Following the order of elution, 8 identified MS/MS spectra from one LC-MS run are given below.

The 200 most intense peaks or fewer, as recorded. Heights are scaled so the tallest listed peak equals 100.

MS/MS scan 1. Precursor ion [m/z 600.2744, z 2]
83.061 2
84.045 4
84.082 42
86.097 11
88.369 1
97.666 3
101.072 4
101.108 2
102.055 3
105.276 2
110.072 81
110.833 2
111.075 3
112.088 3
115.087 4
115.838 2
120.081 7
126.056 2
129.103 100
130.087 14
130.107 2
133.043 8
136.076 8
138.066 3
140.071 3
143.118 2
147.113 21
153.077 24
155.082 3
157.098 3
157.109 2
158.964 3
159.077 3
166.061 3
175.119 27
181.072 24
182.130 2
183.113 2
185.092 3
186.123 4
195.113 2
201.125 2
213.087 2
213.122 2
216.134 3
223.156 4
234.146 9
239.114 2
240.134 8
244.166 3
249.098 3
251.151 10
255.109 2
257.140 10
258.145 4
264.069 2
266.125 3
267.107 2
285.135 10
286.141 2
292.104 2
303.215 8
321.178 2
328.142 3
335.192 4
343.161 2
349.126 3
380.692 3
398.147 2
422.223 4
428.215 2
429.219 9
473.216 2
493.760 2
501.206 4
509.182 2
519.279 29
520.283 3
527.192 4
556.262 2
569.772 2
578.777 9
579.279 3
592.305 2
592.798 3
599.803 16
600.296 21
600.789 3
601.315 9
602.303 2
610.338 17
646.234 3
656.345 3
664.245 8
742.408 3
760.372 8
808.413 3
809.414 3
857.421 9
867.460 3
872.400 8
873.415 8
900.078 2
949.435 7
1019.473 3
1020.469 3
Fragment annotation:
  147.113 y1
  234.146 y2
  335.192 y3
  422.223 y4
  519.279 y5
  656.345 y6
  872.400 y8
  1019.473 y9
  181.072 b1
  328.142 b2
  129.103 y1-H2O
  130.087 y1-NH3
  216.134 y2-H2O
  153.077 a1
  286.141 int PST
  84.045 imm E-H2O
  84.082 imm K-NH3
  101.108 imm K
  102.055 imm E
  110.072 imm H
  120.081 imm F
  111.075 imm H isotope
  130.107 y1-H2O isotope
  520.283 y5 isotope
  1020.469 y9 isotope
Proposed sequence: (+43.01)-HFSEHPSTSK (prob. 99%)
Intensity explained: 52% | Observed mass: 1198.534 Da

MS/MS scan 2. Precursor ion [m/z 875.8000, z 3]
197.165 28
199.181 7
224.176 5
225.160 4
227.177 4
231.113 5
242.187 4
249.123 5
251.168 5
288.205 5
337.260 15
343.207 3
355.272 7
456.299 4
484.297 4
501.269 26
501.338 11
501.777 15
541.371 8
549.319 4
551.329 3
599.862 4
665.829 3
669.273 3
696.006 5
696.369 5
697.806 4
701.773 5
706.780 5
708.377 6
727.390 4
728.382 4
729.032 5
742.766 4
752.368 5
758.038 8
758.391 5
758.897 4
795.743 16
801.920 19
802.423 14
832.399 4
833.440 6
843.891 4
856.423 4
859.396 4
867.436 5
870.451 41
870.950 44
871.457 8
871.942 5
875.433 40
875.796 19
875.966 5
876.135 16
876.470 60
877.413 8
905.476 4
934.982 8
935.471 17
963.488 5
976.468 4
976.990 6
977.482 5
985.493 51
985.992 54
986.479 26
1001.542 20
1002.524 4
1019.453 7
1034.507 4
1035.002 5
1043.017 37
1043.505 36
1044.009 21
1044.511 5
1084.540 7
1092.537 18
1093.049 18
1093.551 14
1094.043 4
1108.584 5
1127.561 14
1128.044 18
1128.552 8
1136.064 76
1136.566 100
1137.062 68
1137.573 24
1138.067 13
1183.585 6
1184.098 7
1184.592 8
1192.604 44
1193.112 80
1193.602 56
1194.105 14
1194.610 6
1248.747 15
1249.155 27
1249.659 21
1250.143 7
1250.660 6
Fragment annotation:
  251.168 y4++
  801.920 y14++
  870.451 y15++
  934.982 y16++
  985.493 y17++
  1043.017 y18++
  1092.537 y19++
  1136.064 y20++
  1192.604 y21++
  1249.155 y22++
  242.187 b2
  355.272 b3
  541.371 b5
  484.297 y4-NH3
  696.369 y6-NH3
  867.436 y8-NH3
  1108.584 y10-NH3
  976.990 y17-NH3++
  1034.507 y18-NH3++
  1127.561 y20-NH3++
  1183.585 y21-H2O++
  224.176 b2-H2O
  225.160 b2-NH3
  337.260 b3-H2O
  875.796 p+++
  199.181 int LI-CO
  227.177 int LI
  802.423 y14++ isotope
  870.950 y15++ isotope
  871.457 y15++ 2nd isotope
  876.135 p+++ isotope
  985.992 y17++ isotope
  1035.002 y18-NH3++ isotope
  1136.566 y20++ isotope
  1137.062 y20++ 2nd isotope
  1137.573 y20++ 3rd isotope
  1193.112 y21++ isotope
  1249.659 y22++ isotope
Proposed sequence: KLISVDTEHSNIYLQNGPDRIGR (prob. 99%)
Intensity explained: 56% | Observed mass: 2624.378 Da

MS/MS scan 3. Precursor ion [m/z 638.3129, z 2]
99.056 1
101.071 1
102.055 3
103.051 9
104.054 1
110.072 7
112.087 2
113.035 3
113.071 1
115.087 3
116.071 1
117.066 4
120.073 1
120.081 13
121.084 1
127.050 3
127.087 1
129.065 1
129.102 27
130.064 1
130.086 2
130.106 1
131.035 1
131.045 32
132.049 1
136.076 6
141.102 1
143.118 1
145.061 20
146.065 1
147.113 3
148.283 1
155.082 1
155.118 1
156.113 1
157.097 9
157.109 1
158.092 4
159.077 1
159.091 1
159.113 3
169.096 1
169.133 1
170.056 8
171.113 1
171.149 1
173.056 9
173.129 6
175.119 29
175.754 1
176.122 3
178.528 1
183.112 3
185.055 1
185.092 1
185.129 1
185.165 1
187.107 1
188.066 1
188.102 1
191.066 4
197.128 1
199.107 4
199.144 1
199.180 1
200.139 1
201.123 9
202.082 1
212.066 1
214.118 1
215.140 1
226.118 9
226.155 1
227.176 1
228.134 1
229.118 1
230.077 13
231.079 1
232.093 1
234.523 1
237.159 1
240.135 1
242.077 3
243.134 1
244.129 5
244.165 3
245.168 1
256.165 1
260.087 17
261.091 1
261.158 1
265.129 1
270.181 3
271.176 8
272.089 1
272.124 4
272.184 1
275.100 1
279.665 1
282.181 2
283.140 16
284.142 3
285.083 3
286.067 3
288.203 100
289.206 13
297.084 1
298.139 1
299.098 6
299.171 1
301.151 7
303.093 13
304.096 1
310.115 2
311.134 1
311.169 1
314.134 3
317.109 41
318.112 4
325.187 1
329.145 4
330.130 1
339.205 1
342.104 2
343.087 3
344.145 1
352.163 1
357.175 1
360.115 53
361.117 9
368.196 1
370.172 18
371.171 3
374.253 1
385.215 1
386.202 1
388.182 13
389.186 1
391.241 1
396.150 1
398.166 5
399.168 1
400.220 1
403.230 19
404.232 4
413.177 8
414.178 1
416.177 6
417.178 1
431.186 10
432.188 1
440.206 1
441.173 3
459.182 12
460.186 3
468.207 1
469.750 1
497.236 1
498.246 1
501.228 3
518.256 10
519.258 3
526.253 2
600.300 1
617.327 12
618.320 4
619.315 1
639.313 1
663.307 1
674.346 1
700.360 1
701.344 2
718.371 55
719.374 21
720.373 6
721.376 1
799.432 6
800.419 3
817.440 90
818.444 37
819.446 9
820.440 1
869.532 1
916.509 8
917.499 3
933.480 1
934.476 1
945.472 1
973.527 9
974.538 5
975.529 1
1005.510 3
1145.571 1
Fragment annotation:
  175.119 y1
  288.203 y2
  403.230 y3
  518.256 y4
  617.327 y5
  718.371 y6
  817.440 y7
  916.509 y8
  973.527 y9
  1145.571 y11
  131.045 b1
  188.066 b2
  303.093 b3
  360.115 b4
  459.182 b5
  157.109 y1-H2O
  158.092 y1-NH3
  271.176 y2-NH3
  385.215 y3-H2O
  386.202 y3-NH3
  501.228 y4-NH3
  600.300 y5-NH3
  700.360 y6-H2O
  701.344 y6-NH3
  799.432 y7-H2O
  800.419 y7-NH3
  400.220 y7-H2O++
  170.056 b2-H2O
  285.083 b3-H2O
  342.104 b4-H2O
  441.173 b5-H2O
  103.051 a1
  275.100 a3
  431.186 a5
  129.102 int GV-CO
  145.061 int GD-CO
  157.097 int GV
  171.149 int VV-CO
  173.056 int GD
  173.129 int VT-CO
  183.112 int VT-H2O
  199.144 int VV
  201.123 int VT
  229.118 int DL
  230.077 int GDG
  256.165 int GVV
  272.124 int DGV
  329.145 int GDGV
  330.130 int VDD
  344.145 int DDL
  112.087 imm R-NH3
  104.054 a1 isotope
  130.106 int GV-CO isotope
  132.049 b1 isotope
  146.065 int GD-CO isotope
  176.122 y1 isotope
  231.079 int GDG isotope
  289.206 y2 isotope
  304.096 b3 isotope
  361.117 b4 isotope
  404.232 y3 isotope
  432.188 a5 isotope
  460.186 b5 isotope
  519.258 y4 isotope
  719.374 y6 isotope
  720.373 y6 2nd isotope
  721.376 y6 3rd isotope
  818.444 y7 isotope
  819.446 y7 2nd isotope
  974.538 y9 isotope
Proposed sequence: (+43.01)-SGDGVVTVDDLR (prob. 99%)
Intensity explained: 69% | Observed mass: 1274.611 Da

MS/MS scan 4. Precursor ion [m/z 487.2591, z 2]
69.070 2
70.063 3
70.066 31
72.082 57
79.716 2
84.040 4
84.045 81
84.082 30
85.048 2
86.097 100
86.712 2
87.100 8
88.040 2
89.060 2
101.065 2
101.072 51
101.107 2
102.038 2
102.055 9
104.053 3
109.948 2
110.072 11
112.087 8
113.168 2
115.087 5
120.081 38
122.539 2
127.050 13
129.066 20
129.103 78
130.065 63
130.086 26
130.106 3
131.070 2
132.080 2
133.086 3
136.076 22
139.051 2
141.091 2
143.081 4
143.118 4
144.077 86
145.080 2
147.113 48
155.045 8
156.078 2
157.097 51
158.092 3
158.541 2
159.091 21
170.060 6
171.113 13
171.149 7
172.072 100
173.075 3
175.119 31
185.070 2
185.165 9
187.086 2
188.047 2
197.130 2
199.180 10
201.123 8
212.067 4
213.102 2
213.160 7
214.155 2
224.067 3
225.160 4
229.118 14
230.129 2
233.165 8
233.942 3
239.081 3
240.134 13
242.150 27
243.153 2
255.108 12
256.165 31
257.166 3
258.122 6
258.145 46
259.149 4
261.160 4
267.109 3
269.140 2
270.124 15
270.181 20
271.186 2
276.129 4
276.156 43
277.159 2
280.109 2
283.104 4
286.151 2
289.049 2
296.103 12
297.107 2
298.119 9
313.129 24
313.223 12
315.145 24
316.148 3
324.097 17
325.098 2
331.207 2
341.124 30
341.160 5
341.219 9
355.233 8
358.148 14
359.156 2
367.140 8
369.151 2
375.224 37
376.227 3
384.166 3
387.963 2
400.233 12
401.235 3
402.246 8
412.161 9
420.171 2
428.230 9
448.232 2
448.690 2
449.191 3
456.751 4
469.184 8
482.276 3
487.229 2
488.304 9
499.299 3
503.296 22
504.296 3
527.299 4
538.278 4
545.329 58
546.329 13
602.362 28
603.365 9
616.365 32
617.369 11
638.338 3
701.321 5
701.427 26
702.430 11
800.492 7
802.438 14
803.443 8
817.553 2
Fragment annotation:
  147.113 y1
  276.156 y2
  375.224 y3
  545.329 y5
  616.365 y6
  802.438 y7
  172.072 b1
  358.148 b2
  129.103 y1-H2O
  130.086 y1-NH3
  258.145 y2-H2O
  341.124 b2-NH3
  412.161 b3-NH3
  469.184 b4-NH3
  144.077 a1
  242.150 int AGL
  270.181 int GLV
  315.145 int WAG
  341.219 int AGLV
  428.230 int WAGL
  72.082 imm V
  84.045 imm E-H2O
  84.082 imm K-NH3
  86.097 imm L/I
  101.072 imm Q
  101.107 imm K
  102.055 imm E
  159.091 imm W
  85.048 imm E-H2O isotope
  87.100 imm L/I isotope
  130.106 y1-H2O isotope
  145.080 a1 isotope
  173.075 b1 isotope
  243.153 int AGL isotope
  259.149 y2-H2O isotope
  271.186 int GLV isotope
  277.159 y2 isotope
  316.148 int WAG isotope
  376.227 y3 isotope
  546.329 y5 isotope
  617.369 y6 isotope
  803.443 y7 isotope
Proposed sequence: (+43.01)-QWAGLVEK (prob. 99%)
Intensity explained: 57% | Observed mass: 972.504 Da

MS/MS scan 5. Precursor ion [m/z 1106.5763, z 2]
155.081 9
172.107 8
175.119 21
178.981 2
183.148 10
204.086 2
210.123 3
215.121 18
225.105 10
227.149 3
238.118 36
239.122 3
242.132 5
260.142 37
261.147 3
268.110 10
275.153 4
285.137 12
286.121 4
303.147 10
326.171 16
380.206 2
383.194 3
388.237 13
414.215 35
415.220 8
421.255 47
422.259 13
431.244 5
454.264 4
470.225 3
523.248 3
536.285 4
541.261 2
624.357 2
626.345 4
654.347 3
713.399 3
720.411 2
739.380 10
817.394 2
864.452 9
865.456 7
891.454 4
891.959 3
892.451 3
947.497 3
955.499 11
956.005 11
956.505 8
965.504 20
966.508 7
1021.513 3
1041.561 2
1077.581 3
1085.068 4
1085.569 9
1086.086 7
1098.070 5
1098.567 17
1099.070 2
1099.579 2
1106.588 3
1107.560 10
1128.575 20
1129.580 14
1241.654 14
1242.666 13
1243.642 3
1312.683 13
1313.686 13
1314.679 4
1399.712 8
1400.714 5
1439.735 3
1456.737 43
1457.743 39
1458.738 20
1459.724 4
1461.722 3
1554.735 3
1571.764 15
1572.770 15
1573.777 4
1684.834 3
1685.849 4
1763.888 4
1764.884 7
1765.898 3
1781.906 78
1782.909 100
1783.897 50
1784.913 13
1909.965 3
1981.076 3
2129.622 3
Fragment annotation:
  175.119 y1
  421.255 y3
  536.285 y4
  720.411 y6
  864.452 y8
  965.504 y9
  1128.575 y10
  1241.654 y11
  1312.683 y12
  1399.712 y13
  1456.737 y14
  1571.764 y15
  1684.834 y16
  1781.906 y17
  891.454 y17++
  1909.965 y18
  955.499 y18++
  172.107 b1
  303.147 b2
  431.244 b3
  947.497 y9-H2O
  1439.735 y14-NH3
  1554.735 y15-NH3
  1763.888 y17-H2O
  1764.884 y17-NH3
  285.137 b2-H2O
  286.121 b2-NH3
  414.215 b3-NH3
  624.357 b5-NH3
  739.380 b6-NH3
  275.153 a2
  1098.070 p-NH3++
  260.142 int MK
  326.171 int PLD
  383.194 int PLDG
  454.264 int KPLD
  470.225 int PLDGS
  541.261 int PLDGSA
  261.147 int MK isotope
  415.220 b3-NH3 isotope
  422.259 y3 isotope
  865.456 y8 isotope
  891.959 y17++ isotope
  956.005 y18++ isotope
  956.505 y18++ 2nd isotope
  966.508 y9 isotope
  1129.580 y10 isotope
  1242.666 y11 isotope
  1313.686 y12 isotope
  1314.679 y12 2nd isotope
  1400.714 y13 isotope
  1457.743 y14 isotope
  1458.738 y14 2nd isotope
  1572.770 y15 isotope
  1573.777 y15 2nd isotope
  1685.849 y16 isotope
  1765.898 y17-NH3 isotope
  1782.909 y17 isotope
Proposed sequence: (+43.01)-KMKPLDGSALYTGSALDFVR (prob. 99%)
Intensity explained: 74% | Observed mass: 2211.138 Da

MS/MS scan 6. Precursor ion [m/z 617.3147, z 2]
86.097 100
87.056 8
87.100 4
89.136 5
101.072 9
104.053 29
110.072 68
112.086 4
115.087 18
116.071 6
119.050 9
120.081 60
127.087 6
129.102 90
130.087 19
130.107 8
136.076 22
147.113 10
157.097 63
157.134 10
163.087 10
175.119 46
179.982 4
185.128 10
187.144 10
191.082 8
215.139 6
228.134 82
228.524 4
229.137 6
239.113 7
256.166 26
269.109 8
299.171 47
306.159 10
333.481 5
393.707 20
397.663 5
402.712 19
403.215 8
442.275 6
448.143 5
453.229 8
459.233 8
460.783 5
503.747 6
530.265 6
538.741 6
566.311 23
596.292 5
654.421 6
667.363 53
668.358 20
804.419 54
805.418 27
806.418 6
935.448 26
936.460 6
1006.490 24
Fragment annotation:
  175.119 y1
  306.159 y2
  453.229 y3
  566.311 y4
  667.363 y5
  804.419 y6
  402.712 y6++
  935.448 y7
  1006.490 y8
  503.747 y8++
  157.097 b1
  228.134 b2
  299.171 b3
  530.265 b9++
  393.707 y6-H2O++
  459.233 y7-H2O++
  129.102 a1
  187.144 int TL-CO
  215.139 int TL
  239.113 int HT
  269.109 int MH
  86.097 imm L/I
  104.053 imm M
  110.072 imm H
  112.086 imm R-NH3
  120.081 imm F
  87.100 imm L/I isotope
  130.107 a1 isotope
  229.137 b2 isotope
  403.215 y6++ isotope
  805.418 y6 isotope
  806.418 y6 2nd isotope
Proposed sequence: (+43.01)-LAAMHTLFMR (prob. 99%)
Intensity explained: 79% | Observed mass: 1232.615 Da

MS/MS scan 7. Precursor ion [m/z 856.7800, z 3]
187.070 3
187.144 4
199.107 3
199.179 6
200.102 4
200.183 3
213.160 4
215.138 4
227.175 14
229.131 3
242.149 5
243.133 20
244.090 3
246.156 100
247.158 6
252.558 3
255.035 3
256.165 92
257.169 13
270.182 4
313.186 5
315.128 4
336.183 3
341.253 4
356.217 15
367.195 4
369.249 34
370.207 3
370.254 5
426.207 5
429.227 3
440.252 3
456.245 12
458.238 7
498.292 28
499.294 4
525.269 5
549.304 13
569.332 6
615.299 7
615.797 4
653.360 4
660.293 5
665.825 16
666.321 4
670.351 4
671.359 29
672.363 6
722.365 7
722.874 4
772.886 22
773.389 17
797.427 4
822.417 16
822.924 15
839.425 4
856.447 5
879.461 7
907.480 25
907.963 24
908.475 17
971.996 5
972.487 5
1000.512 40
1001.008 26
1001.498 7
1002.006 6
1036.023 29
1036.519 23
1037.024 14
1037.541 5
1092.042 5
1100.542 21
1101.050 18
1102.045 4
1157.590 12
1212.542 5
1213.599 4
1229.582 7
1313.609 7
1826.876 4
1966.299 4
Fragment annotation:
  246.156 y2
  458.238 y4
  671.359 y6
  336.183 y6++
  1229.582 y12
  615.299 y12++
  665.825 y13++
  722.365 y14++
  772.886 y15++
  822.417 y16++
  907.480 y18++
  971.996 y19++
  1000.512 y20++
  1036.023 y21++
  1100.542 y22++
  256.165 b2
  369.249 b3
  498.292 b4
  569.332 b5
  229.131 y2-NH3
  1212.542 y12-NH3
  1313.609 y13-NH3
  1092.042 y22-NH3++
  341.253 a3
  187.070 int GE
  187.144 int TI-CO
  199.107 int TP
  199.179 int LL-CO
  213.160 int LV
  215.138 int TI
  227.175 int LL
  243.133 int LE
  270.182 int GLV
  315.128 int AGEG
  356.217 int LLE
  426.207 int DGRP
  247.158 y2 isotope
  257.169 b2 isotope
  370.254 b3 isotope
  499.294 b4 isotope
  615.797 y12++ isotope
  666.321 y13++ isotope
  672.363 y6 isotope
  722.874 y14++ isotope
  773.389 y15++ isotope
  822.924 y16++ isotope
  1001.008 y20++ isotope
  1036.519 y21++ isotope
  1037.024 y21++ 2nd isotope
  1101.050 y22++ isotope
Proposed sequence: (+43.01)-VLLEAGEGLVTITPTTGSDGRPDAR (prob. 99%)
Intensity explained: 80% | Observed mass: 2567.318 Da

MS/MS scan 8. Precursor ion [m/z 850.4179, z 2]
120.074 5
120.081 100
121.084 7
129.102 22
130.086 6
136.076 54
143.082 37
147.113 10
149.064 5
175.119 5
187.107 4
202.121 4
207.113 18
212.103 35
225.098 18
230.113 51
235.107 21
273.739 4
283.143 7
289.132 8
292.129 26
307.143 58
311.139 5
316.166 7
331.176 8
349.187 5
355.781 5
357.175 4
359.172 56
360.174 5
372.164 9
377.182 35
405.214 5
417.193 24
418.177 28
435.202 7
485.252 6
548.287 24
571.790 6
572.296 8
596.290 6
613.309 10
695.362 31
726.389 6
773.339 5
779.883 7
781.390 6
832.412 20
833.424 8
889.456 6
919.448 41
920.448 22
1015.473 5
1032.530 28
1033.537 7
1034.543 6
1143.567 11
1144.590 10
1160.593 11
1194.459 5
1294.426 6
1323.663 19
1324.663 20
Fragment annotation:
  147.113 y1
  307.143 y2
  435.202 y3
  548.287 y4
  695.362 y5
  832.412 y6
  919.448 y7
  1032.530 y8
  1160.593 y9
  1323.663 y10
  143.082 b1
  230.113 b2
  377.182 b3
  781.390 b6
  129.102 y1-H2O
  130.086 y1-NH3
  289.132 y2-H2O
  417.193 y3-H2O
  418.177 y3-NH3
  1143.567 y9-NH3
  571.790 y9-H2O++
  212.103 b2-H2O
  359.172 b3-H2O
  202.121 a2
  349.187 a3
  207.113 int SF-CO
  225.098 int SH
  235.107 int SF
  283.143 int FY-CO
  292.129 int YQ
  311.139 int FY
  372.164 int SHF
  405.214 int YQL
  485.252 int LSHF
  120.081 imm F
  136.076 imm Y
  121.084 imm F isotope
  360.174 b3-H2O isotope
  572.296 y9-H2O++ isotope
  920.448 y7 isotope
  1033.537 y8 isotope
  1034.543 y8 2nd isotope
  1324.663 y10 isotope
Proposed sequence: (+43.01)-VSFYQLSHFLQC(+57.02)K (prob. 99%)
Intensity explained: 88% | Observed mass: 1698.821 Da

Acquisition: Species: Homo sapiens. Pilot study comparing proteomics quantification strategies (label-free, tandem mass tag labelling and data-independent acquisition) on lung squamous cell carcinomas and adjacent lung tissues. This dataset is the label-free arm: four tumour and four adjacent non-tumour tissue samples, each split into 12 basic reversed-phase fractions and injected in duplicate. Conditions of this sample: material: lung tissue; clinical group: lung squamous cell carcinoma tumor; method: label-free LC-MS/MS, Q Exactive, basic reversed-phase fractionation; fraction: bRPLC fraction 12. Digestion: trypsin. Fragmentation = HCD.